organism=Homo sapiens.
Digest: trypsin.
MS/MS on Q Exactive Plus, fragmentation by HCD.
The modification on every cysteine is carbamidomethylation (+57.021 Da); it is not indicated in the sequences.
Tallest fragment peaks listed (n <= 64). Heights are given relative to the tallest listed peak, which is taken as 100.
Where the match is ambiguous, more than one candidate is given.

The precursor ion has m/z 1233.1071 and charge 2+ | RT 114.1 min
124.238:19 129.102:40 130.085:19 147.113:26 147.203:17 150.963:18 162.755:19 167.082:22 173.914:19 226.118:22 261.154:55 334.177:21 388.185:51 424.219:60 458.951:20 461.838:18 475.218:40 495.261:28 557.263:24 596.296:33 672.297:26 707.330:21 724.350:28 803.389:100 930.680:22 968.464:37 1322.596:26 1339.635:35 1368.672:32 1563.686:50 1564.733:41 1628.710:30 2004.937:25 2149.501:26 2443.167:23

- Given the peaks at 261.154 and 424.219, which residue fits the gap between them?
  The spacing comes out at 163.065. That corresponds to tyrosine (Y), residue mass 163.063.

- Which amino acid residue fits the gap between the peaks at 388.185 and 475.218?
  Here the gap is 87.033, a match for serine (S) with its residue mass of 87.032.

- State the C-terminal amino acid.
  K, that is, lysine.

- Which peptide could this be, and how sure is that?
  [Gln->pyro-Glu]-QYLSTNLVSHIEEMLQTAYNK (confidence 99%)

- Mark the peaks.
  y1-18 at 129.102, y1-17 at 130.085, y1 at 147.113, y2 at 261.154, b3 at 388.185, y3 at 424.219, b4 at 475.218, y4 at 495.261, y5 at 596.296, b6-18 at 672.297, y6-17 at 707.330, y6 at 724.350, b7 at 803.389, y11 at 1339.635, b12 at 1368.672

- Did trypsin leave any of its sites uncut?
  No.

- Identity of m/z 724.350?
  m/z 724.350 corresponds to y6, i.e. the last 6 residues (QTAYNK), charge 1+.